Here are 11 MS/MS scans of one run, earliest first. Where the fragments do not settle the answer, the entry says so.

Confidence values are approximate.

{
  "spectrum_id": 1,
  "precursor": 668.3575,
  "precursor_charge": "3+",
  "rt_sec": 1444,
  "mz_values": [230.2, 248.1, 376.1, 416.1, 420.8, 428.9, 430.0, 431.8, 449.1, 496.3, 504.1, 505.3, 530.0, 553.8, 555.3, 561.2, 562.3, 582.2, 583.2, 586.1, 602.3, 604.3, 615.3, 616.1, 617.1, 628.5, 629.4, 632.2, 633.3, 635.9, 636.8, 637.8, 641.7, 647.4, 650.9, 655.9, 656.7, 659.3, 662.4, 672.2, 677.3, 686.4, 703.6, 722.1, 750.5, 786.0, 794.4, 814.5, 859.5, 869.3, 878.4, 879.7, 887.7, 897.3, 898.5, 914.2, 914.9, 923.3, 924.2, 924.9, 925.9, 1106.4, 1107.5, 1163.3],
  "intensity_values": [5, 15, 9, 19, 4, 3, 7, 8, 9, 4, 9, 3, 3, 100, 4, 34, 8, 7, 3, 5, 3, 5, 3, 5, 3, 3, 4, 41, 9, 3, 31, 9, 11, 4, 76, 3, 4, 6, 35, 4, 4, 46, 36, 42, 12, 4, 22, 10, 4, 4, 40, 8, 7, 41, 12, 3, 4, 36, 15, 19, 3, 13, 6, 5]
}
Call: [+229.1629]-EGAALDQDN[+0.9840]RAAGQK[+229.1629]
Match probability: 90%
Other contenders: [+229.1629]-EGAALDQ[+0.9840]DNRAAGQK[+229.1629] (confidence 5%)
Localization is not certain.
Share of listed intensity explained: 43%; Backbone bonds with an ion: 8 of 14; Protein: Microtubule-associated protein 1A (Map1a, Q9QYR6); Location: 1533-1547; Residues the ladder does not order: E1-G2, A3-Q7, D8-N9
Peaks accounted for, taking the likeliest candidate: y1 376.1, b2 416.1, y2 504.1, y2 13C 505.3, y3 561.2, y3 13C 562.3, y4-NH3 615.3, y4 632.2, y4 13C 633.3, b10-H2O 2+ 641.7, b10 2+ 650.9, precursor-H2O 3+ 662.4, b11 2+ 686.4, b12 2+ 722.1, b13 2+ or y12-NH3 2+ 750.5, y13 2+ 794.4, b14 2+ 814.5, y6 859.5, b7 914.2

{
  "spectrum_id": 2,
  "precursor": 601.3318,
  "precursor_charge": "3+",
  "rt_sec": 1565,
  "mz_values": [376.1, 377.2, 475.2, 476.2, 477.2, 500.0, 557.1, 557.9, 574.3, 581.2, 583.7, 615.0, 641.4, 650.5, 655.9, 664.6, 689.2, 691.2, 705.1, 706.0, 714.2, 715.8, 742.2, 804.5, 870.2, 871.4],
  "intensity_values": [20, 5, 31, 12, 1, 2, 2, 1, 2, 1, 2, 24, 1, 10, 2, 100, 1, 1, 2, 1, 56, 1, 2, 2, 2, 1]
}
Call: [+229.1629]-QQQQQQN[+0.9840]DVVK[+229.1629]
Match probability: 70%
Other contenders: [+229.1629]-QQQQQ[+0.9840]QNDVVK[+229.1629] (confidence 15%); none of these (confidence 15%)
Localization is not certain.
Protein: Ras-related protein Rab-35 (RAB35, Q15286); Location: 179-189
Peaks accounted for, taking the likeliest candidate: y1 376.1, y1 13C 377.2, y2 475.2, y2 13C 476.2, b6 2+ 500.0, y3 574.3, b8 2+ 615.0, y9-NH3 2+ 650.5, b9 2+ 664.6, b10 2+ 714.2, b4 742.2, y5 804.5

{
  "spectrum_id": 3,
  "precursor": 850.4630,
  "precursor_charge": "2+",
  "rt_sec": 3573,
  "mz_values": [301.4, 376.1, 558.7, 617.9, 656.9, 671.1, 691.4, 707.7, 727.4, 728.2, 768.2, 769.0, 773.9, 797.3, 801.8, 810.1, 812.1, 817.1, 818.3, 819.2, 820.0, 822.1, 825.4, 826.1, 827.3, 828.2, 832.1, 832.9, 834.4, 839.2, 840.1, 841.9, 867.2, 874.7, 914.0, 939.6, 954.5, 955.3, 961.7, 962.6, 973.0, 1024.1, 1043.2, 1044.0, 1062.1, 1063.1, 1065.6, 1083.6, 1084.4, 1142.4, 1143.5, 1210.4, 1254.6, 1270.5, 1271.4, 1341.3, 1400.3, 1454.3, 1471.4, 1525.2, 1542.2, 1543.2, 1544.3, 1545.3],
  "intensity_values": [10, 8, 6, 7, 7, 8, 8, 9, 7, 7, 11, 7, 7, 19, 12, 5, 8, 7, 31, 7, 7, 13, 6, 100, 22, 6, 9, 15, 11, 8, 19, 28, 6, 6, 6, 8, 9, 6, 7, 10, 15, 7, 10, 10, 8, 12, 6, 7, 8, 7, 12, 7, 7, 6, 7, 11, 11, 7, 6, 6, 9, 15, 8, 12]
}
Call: [+229.1629]-AQQ[+0.9840]VAVQEQEIAR
Match probability: 40%
Other contenders: [+229.1629]-AQQVAVQEQ[+0.9840]EIAR (confidence 30%); [+229.1629]-AQ[+0.9840]QVAVQEQEIAR (confidence 20%)
Localization is not certain.
Peaks accounted for, taking the likeliest candidate: b1 301.4, y12-H2O 2+ 691.4, y6-H2O 727.4, y8-H2O 954.5, y8-H2O 13C 955.3, b8 1084.4, y11-NH3 1254.6

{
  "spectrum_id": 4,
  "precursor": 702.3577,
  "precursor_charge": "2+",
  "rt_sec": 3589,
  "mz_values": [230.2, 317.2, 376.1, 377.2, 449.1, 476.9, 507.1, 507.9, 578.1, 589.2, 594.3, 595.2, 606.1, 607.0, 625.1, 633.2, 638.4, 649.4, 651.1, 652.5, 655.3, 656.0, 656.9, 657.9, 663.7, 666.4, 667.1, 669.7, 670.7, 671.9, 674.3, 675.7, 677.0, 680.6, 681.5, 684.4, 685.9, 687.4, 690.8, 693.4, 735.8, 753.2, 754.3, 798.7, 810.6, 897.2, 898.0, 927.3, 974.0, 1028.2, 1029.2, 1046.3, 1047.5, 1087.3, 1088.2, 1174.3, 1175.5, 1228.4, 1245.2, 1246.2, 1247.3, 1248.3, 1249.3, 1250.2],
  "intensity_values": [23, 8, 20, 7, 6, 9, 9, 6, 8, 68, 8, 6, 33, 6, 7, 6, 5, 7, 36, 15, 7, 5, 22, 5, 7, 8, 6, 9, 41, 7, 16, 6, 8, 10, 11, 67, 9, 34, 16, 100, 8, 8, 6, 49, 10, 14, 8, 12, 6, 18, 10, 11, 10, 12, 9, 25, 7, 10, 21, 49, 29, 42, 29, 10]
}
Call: [+229.1629]-SC[+57.0215]EFGSMK[+229.1629]
Match probability: 99%
Share of listed intensity explained: 30%; Backbone bonds with an ion: 7 of 7; Protein: Solute carrier family 25 member 3 (Slc25a3, Q8VEM8); Location: 51-58; Residues the ladder does not order: none
Peaks accounted for: y1 376.1, y1 13C 377.2, a2 449.1, b2 476.9, y2 507.1, a3 578.1, y3 594.3, b3 606.1, b3 13C 607.0, y4-H2O 633.2, y4 651.1, precursor-H2O 2+ 693.4, b4 753.2, b6 897.2, y6 927.3, b7 1028.2, b7 13C 1029.2, y7 1087.3, y7 13C 1088.2

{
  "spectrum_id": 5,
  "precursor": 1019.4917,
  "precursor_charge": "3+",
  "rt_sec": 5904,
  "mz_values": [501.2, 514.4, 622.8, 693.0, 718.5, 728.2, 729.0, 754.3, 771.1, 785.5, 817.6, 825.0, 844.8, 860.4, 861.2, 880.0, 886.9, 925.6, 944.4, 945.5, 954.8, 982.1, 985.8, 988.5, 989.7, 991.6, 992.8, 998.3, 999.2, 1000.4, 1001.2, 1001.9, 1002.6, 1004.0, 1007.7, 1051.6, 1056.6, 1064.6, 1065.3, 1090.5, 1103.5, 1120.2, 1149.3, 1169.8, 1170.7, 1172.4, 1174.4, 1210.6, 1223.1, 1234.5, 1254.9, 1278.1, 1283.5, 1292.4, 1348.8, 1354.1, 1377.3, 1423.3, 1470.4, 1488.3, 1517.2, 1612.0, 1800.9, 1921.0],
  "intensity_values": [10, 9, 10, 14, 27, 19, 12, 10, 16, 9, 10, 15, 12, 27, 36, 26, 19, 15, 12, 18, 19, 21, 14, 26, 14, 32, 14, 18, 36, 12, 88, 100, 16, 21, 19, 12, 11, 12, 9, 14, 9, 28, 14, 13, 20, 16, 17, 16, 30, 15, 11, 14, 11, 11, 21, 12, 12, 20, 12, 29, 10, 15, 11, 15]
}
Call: [+229.1629]-HC[+57.0215]AYEHDIQALSTQVQQVQDDGQR at M+1
Match probability: 90%
Share of listed intensity explained: 22%; Backbone bonds with an ion: 11 of 23; Protein: Spectrin beta chain (Sptbn2, Q68FG2); Location: 1842-1865; Residues the ladder does not order: H1-H6, D7-I8, Q9-A10, L11-Q14, Q19-D20, Q23-R24
Peaks accounted for: b6 2+ 514.4, y6 718.5, b10 2+ 728.2, y7 817.6, b20 3+ 861.2, y8 945.5, b15 2+ 991.6, b17 2+ 1120.2, b18 2+ 1169.8, y10 1172.4, y11-NH3 1283.5, b21 2+ 1348.8, b22 2+ 1377.3, y16 1800.9

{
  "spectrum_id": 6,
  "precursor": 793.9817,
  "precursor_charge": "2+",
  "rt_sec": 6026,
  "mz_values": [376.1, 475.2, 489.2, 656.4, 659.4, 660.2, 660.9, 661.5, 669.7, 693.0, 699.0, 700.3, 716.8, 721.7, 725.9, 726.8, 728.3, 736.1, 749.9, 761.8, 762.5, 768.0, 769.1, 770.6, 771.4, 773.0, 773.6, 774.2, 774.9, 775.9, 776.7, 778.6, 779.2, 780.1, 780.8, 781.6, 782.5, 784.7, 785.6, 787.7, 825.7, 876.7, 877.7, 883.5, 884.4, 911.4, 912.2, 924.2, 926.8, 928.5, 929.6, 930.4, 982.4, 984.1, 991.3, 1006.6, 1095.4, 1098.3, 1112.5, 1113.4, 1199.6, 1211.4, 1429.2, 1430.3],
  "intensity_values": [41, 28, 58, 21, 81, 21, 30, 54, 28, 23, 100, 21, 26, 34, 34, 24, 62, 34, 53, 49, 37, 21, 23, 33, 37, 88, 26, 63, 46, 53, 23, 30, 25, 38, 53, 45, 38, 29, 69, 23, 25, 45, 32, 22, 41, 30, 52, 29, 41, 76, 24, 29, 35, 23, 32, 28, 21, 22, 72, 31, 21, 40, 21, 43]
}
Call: [+229.1629]-SASPIQDAVLK[+229.1629]
Match probability: 98%
Share of listed intensity explained: 26%; Backbone bonds with an ion: 6 of 10; Residues the ladder does not order: S1-A2, P4-Q6, A8-V9
Peaks accounted for: y1 376.1, b3 475.2, y2 489.2, y4 659.4, y4 13C 660.2, y5 774.2, precursor-H2O 2+ 784.7, b7-NH3 911.4, b7 928.5, b7 13C 929.6, b9 1098.3, y8 1112.5, y8 13C 1113.4, y9 1199.6, b10 1211.4

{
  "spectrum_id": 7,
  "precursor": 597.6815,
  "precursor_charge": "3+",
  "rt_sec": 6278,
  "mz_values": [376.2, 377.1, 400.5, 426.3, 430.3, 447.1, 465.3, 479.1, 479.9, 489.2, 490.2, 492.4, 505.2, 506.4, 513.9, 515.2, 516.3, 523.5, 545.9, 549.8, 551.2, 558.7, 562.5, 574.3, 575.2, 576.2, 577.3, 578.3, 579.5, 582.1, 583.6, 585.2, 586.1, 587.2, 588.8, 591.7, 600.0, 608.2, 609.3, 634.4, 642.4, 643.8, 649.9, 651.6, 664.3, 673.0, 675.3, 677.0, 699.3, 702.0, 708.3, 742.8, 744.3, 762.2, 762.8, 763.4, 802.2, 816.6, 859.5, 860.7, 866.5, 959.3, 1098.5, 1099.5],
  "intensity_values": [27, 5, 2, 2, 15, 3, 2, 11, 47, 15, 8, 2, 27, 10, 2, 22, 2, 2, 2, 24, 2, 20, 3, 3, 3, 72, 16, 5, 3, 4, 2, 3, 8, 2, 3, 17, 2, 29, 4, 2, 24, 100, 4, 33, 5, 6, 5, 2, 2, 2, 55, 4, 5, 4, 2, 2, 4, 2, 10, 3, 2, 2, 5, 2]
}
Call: [+229.1629]-TSGVVQ[+0.9840]GVASVAEK[+229.1629]
Match probability: 98%
Share of listed intensity explained: 73%; Backbone bonds with an ion: 8 of 13; Protein: Beta-synuclein (Sncb, Q91ZZ3); Location: 44-57; Residues the ladder does not order: T1-V4, V5-G7
Peaks accounted for: y1 376.2, y1 13C 377.1, b7 2+ 430.3, a3 447.1, b8 2+ 479.9, y2 505.2, y2 13C 506.4, b9 2+ 515.2, b10-H2O 2+ 549.8, b10 2+ 558.7, b4 574.3, y3 576.2, y3 13C 577.3, precursor-H2O 3+ 591.7, b11 2+ 608.2, b12 2+ 643.8, y4 675.3, b13-H2O 2+ 699.3, b13 2+ 708.3, y5-H2O 744.3, b7 859.5, b10-H2O 1098.5

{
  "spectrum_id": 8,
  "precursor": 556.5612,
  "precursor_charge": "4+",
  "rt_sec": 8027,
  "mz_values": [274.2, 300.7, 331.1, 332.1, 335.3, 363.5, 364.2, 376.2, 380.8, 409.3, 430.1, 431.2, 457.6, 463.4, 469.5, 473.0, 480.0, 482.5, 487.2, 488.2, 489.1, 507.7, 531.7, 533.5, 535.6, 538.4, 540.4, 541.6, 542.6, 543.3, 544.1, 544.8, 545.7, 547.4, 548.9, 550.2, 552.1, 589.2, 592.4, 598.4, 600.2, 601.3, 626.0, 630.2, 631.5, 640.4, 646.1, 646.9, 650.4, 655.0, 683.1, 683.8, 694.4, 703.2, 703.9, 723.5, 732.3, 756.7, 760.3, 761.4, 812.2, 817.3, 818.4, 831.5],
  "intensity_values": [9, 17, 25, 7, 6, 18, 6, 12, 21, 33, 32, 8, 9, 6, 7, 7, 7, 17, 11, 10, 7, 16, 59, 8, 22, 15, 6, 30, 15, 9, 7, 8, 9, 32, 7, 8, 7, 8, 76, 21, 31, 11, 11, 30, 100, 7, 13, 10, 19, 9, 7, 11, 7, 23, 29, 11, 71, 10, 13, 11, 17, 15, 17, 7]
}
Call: [+229.1629]-GTVLC[+57.0215]GPPPAVENASLVGVR at M+1
Match probability: 99%
Share of listed intensity explained: 25%; Backbone bonds with an ion: 9 of 19; Protein: Neurocan core protein (Ncan, P55066); Location: 1163-1182; Residues the ladder does not order: G1-V3, P8-A14, G18-R20
Peaks accounted for: y3 331.1, y4 430.1, y4 13C 431.2, b3 487.2, y5 543.3, b4 600.2, b4 13C 601.3, y6 630.2, y13 2+ 655.0, y14-H2O 2+ 694.4, y15 2+ 732.3, b5 760.3, b6 817.3, b15-H2O 2+ 831.5

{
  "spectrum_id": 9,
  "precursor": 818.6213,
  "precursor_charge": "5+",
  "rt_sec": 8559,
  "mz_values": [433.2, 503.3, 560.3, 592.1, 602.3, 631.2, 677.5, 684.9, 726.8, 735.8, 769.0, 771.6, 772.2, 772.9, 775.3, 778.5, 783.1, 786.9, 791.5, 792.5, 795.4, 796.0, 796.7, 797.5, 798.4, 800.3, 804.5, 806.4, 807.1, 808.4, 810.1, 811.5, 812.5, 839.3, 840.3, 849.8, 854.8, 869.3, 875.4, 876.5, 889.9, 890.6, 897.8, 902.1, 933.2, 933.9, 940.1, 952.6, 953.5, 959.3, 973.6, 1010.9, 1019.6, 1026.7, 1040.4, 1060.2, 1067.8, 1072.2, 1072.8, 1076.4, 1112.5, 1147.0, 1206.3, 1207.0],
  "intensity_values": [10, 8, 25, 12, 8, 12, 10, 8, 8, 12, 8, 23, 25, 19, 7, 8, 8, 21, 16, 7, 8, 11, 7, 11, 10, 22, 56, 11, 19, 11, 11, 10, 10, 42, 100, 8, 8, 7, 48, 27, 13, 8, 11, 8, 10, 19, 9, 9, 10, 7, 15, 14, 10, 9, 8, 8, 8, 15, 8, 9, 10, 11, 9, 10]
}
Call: [+229.1629]-TGDWGEPSITLRPPNEATASTPVQYWQHHPEK[+229.1629] at M+1
Match probability: 90%
Share of listed intensity explained: 16%; Backbone bonds with an ion: 8 of 31; Residues the ladder does not order: T1-D3, W4-E6, P7-R12, N15-A17, T18-T21, P22-Q24, Y25-H29, P30-K32
Peaks accounted for: b3 503.3, y3 602.3, y8 2+ 677.5, y11 2+ 839.3, y20 3+ 849.8, b14 2+ 869.3, b6 875.4, y15 2+ 1019.6, b21 2+ 1206.3

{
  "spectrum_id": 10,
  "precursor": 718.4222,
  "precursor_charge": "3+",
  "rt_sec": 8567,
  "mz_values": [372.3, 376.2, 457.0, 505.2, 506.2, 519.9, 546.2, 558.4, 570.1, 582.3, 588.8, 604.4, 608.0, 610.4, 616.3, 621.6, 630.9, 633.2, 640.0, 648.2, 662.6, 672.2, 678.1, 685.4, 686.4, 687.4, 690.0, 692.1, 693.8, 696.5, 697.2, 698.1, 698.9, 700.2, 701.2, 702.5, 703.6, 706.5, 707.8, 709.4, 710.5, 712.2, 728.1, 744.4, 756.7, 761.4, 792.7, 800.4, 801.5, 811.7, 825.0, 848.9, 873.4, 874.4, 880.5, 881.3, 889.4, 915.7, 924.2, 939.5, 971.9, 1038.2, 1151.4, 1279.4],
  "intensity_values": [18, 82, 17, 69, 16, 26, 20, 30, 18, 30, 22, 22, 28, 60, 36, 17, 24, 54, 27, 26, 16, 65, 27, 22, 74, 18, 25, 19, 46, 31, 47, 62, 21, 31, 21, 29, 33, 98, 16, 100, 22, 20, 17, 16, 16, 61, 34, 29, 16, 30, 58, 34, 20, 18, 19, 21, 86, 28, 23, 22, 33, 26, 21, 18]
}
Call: TQQVLQLQVLQLQQEK[+229.1629]
Match probability: 99%
Share of listed intensity explained: 41%; Backbone bonds with an ion: 11 of 15; Protein: Leucine zipper putative tumor suppressor 1 (Lzts1, P60853); Location: 325-340; Residues the ladder does not order: T1-V4, Q11-L12
Peaks accounted for: y1 376.2, b4 457.0, y2 505.2, y2 13C 506.2, b9 2+ 519.9, y7 2+ 558.4, b5 570.1, y8 2+ 608.0, y3 633.2, y9 2+ 672.2, b12 2+ 697.2, b6 698.1, b6 13C 698.9, y4 761.4, y11 2+ 792.7, b14 2+ 825.0, y12 2+ 848.9, b15-H2O 2+ 880.5, b15 2+ 889.4, b8 939.5, b10 1151.4

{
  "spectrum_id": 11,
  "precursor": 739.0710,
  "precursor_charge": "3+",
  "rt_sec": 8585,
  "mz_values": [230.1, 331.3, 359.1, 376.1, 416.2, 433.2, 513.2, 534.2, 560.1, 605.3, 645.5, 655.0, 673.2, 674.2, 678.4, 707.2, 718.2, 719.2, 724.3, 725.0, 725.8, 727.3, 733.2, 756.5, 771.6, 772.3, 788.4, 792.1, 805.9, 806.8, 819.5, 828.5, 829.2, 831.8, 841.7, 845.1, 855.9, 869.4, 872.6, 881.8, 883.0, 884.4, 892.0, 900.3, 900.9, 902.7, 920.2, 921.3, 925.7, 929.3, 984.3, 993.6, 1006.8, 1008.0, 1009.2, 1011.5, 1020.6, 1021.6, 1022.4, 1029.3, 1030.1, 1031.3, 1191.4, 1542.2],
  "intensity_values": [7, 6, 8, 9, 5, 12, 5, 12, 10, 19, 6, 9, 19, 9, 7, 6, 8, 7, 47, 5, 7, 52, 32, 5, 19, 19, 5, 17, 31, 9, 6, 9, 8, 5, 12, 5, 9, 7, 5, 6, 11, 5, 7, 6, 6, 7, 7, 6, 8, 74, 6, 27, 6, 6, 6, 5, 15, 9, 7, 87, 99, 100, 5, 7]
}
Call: [+229.1629]-EGGSIPVTLTFQEATGK[+229.1629] plus a sodium ion in place of a proton (+21.982 Da), site not determined
Match probability: 90%
Peaks accounted for: b1 359.1, y1 376.1, y2 433.2, y3 534.2, b4 560.1, y4 605.3, b5 673.2, b5 13C 674.2, precursor-H2O 3+ 733.2, y12 2+ 771.6, b13 2+ 805.9, y13-H2O 2+ 819.5, y13 2+ 828.5, b14 2+ 841.7, b7 869.4, b15-H2O 2+ 883.0, y6 884.4, y15 2+ 900.3, y16 2+ 929.3, y7 1031.3

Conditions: The study's record names Homo sapiens and Mus musculus. Sample details: material: hippocampus; tmt channels: Ubqln2 knockout and wild type littermates mixed; method: TMT10-plex SPS-MS3, Orbitrap Fusion; fraction: 7. Proteins were digested with trypsin. Acquired with CID fragmentation. Expect fragment mass errors of up to 0.5 m/z.